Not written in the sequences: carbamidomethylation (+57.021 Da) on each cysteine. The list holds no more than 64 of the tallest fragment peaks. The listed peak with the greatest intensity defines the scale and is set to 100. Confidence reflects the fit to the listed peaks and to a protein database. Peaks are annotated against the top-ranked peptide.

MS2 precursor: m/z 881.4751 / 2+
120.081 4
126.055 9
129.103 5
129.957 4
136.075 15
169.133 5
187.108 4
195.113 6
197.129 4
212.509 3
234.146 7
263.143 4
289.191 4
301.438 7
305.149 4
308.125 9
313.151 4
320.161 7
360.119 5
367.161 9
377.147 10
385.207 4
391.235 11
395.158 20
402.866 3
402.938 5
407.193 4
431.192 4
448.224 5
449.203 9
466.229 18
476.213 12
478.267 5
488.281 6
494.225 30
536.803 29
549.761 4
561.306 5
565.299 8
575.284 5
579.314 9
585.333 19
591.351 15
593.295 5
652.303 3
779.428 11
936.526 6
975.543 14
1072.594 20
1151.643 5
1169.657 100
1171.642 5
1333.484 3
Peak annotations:
* 120.081 = imm(F)
* 129.103 = y1-H2O
* 136.075 = imm(Y)
* 169.133 = int(VP-CO)
* 187.108 = b2
* 195.113 = int(PP)
* 197.129 = int(VP)
* 234.146 = y2
* 308.125 = int(SGY)
* 313.151 = b4-H2O
* 320.161 = int(GYV)
* 385.207 = int(PVST)
* 391.235 = int(VPPP)
* 395.158 = int(SSGY)
* 407.193 = int(SGYV)
* 466.229 = a5
* 476.213 = b5-H2O
* 478.267 = int(PPPVS)
* 488.281 = y9^2
* 494.225 = b5
* 536.803 = y10^2
* 565.299 = a6
* 575.284 = b6-H2O
* 579.314 = int(PPPVST)
* 585.333 = y11^2
* 591.351 = y5
* 593.295 = b6
* 779.428 = y7
* 975.543 = y9
* 1072.594 = y10
* 1151.643 = y11-H2O
* 1169.657 = y11
Sequence: VSSGYVPPPVSTPFISK - 0.99
Modifications: none | Monoisotopic mass: 1760.9349 Da | Precursor error: +0.4 ppm | Explained intensity: 79% | Cleavages seen: 8 of 16 | Neutral mass: 1760.936 Da

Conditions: Derived from Sus scrofa domesticus. The proteins had been digested by trypsin. Recorded with HCD fragmentation (instrument: Q Exactive HF).